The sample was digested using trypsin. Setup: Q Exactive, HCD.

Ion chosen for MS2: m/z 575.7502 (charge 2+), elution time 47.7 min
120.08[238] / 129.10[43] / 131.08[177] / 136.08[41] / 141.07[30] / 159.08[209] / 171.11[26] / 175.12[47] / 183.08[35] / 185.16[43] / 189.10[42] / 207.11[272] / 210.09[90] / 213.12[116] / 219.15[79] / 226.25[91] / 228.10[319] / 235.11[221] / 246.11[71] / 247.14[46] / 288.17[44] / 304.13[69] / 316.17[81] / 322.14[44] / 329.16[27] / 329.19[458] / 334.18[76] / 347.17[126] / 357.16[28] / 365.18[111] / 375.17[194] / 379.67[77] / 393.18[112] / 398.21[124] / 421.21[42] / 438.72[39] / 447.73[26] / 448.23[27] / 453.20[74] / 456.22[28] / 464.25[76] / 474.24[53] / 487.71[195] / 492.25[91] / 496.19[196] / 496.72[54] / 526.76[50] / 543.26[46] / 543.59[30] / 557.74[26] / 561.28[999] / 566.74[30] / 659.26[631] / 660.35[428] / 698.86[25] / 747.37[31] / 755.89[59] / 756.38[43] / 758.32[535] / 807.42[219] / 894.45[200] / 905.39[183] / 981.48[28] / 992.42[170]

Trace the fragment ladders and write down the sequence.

The precursor, m/z 575.7502 with charge state 2+, has neutral mass 1149.486 Da.

y ladder (C-terminus first), start = water + proton (19.018):
y1 175.12: +156.10 = R
y3 329.19: +154.07 = a gap (could be G + P, in either order)
y4 496.19: +167.00 = S(+79.97)
y5 659.26: +163.07 = Y
y6 758.32: +99.06 = V
y7 905.39: +147.07 = F
y8 992.42: +87.03 = S
Intact peptide (MH+) less the final y ion: 158.07 = a gap (could be A + S, or G + T, in either order)

The b series goes from the N-terminus, and its starting value is a proton (1.007):
b2 159.08: +158.07 = a gap (could be A + S, or G + T, in either order)
b3 246.11: +87.03 = S
b4 393.18: +147.07 = F
b5 492.25: +99.07 = V

Result: (158.07 Da)SFVYS[Phospho](154.07 Da)R, incomplete where a mass is shown.

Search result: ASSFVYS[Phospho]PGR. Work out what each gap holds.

- AS: calculated 158.069, observed 158.07
- PG: calculated 154.074, observed 154.07
Calculated mass 1149.486 Da; observed 1149.486 Da.

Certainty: 99%
Fragment assignments:
immonium F	120.08
a2	131.08
immonium Y	136.08
b2-18	141.07
b2	159.08
y1	175.12
int SF-28	207.11
int FV-28	219.15
b3-18	228.10
int SF	235.11
b3	246.11
int FV	247.14
int SSF-18	304.13
int SFV-18	316.17
int SSF	322.14
y3	329.19
int SFV	334.18
a4	365.18
b4-18	375.17
y6^2	379.67
b4	393.18
y4-98	398.21
int SSFV	421.21
y8-98^2	447.73
y8-98^2 iso1	448.23
y7^2	453.20
a5	464.25
b5-18	474.24
y8-18^2	487.71
b5	492.25
y4	496.19
y8^2	496.72
p-98^2	526.76
y5-98	561.28
p-18^2	566.74
y5	659.26
y6-98	660.35
y6	758.32
y7-98	807.42
y8-98	894.45
y7	905.39
y9-98	981.48
y8	992.42